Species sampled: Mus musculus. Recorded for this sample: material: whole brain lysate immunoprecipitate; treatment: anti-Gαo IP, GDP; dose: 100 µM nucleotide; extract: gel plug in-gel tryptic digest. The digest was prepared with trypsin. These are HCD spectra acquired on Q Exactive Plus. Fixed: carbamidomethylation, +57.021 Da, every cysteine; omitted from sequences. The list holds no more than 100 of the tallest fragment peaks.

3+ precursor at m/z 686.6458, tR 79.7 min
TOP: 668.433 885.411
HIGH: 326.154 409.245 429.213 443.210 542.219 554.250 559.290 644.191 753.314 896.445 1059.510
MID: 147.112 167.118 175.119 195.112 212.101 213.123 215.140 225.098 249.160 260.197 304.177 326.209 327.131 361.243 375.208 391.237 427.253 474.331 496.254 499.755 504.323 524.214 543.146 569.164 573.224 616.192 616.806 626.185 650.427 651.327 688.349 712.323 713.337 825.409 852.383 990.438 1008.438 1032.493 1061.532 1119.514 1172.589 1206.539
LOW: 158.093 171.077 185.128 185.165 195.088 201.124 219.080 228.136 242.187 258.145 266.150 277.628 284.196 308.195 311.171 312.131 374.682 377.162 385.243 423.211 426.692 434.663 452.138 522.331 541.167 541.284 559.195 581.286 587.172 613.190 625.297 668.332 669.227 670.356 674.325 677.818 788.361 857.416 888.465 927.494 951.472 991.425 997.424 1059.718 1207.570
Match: SHSTEPNVSSFPNDPSPMK
How sure: 99%
Other possibilities: none in contention
Modified residues: none
Chemical formula: C87H132N24O32S
Theoretical neutral mass: 2056.9160 Da
Protein match: LIM and calponin homology domains-containing protein 1 (Limch1, Q3UH68)
Residues: 469-487
Taxon: Mus musculus
Neutral mass: 2056.916 Da
Order not shown by the fragments: S1-H2, T4-E5, P6-N7, S10-F11, N13-D14, P15-S16, P17-M18
Annotated peaks: 147.112 [y1], 375.208 [y3], 559.290 [y5], 788.361 [y7], 885.411 [y8], 443.210 [y8++], 1119.514 [y10], 1206.539 [y11], 225.098 [b2], 312.131 [b3], 542.219 [b5], 753.314 [b7], 377.162 [b7++], 852.383 [b8], 426.692 [b8++], 541.284 [y5-H2O], 524.214 [b5-H2O], 1008.438 [b10-H2O], 311.171 [internal PNV], 327.131 [internal PND]